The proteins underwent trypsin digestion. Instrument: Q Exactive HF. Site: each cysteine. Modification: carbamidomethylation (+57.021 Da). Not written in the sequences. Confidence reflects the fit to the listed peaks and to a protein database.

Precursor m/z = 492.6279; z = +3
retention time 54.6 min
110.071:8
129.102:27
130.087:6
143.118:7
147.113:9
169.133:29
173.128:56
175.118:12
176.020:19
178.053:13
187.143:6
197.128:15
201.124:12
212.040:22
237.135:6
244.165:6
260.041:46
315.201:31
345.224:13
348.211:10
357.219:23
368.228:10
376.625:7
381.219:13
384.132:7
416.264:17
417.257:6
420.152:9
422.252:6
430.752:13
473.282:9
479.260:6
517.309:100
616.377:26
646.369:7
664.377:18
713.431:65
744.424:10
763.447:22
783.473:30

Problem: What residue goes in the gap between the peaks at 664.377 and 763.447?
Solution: The gap amounts to 99.070; the matching residue is valine (V) at residue mass 99.068.

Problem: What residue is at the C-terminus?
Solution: R, that is, arginine.

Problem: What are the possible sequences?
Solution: GKHVLEVPVTAGIR - 99%

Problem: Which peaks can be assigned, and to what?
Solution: 110.07 = immonium H, 169.13 = internal VP-CO, 173.13 = internal VT-CO, 175.12 = y1, 197.13 = internal VP, 201.12 = internal VT, 237.14 = internal HV, 345.22 = y3, 348.21 = y7-H2O 2+, 357.22 = y7 2+, 416.26 = y4, 422.25 = b4, 430.75 = b8 2+, 479.26 = internal HVLE, 517.31 = y5, 616.38 = y6, 646.37 = b6-H2O, 664.38 = b6, 713.43 = y7, 763.45 = b7

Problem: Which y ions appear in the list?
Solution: y1, y3, y4, y5, y6 and y7.

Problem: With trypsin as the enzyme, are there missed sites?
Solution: It contains 1, located after K2.